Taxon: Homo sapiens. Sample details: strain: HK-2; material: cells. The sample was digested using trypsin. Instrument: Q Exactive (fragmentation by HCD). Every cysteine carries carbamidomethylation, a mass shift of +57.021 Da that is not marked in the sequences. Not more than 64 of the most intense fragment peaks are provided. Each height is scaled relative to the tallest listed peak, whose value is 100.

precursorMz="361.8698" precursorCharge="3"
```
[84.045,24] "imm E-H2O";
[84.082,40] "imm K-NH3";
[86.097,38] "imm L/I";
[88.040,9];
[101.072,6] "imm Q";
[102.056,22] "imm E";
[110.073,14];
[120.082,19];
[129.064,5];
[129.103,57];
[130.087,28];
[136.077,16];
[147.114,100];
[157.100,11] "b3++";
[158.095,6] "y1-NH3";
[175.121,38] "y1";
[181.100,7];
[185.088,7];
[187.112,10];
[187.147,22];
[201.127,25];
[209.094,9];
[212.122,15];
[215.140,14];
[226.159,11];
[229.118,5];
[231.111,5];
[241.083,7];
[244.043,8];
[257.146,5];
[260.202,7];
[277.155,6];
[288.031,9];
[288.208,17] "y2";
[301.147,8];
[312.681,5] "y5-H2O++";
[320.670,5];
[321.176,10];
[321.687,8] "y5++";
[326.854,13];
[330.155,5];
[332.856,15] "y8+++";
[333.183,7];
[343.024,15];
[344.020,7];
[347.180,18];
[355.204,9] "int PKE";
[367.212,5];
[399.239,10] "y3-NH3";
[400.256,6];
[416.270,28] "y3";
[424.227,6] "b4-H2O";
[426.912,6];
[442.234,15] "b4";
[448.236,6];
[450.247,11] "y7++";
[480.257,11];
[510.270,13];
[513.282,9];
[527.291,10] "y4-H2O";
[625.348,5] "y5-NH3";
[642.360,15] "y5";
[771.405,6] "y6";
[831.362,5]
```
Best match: SPKEPEQLR, 0.99
PTMs: none | Elemental formula: C46H78N14O16 | Theoretical neutral mass: 1082.5720 Da | Mass error: +14.3 ppm | Explained intensity: 38% | Cleavages seen: 7 of 8 | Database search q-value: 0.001 | Cleavage: one end was not made by the enzyme | Order not shown by the fragments: P5-E6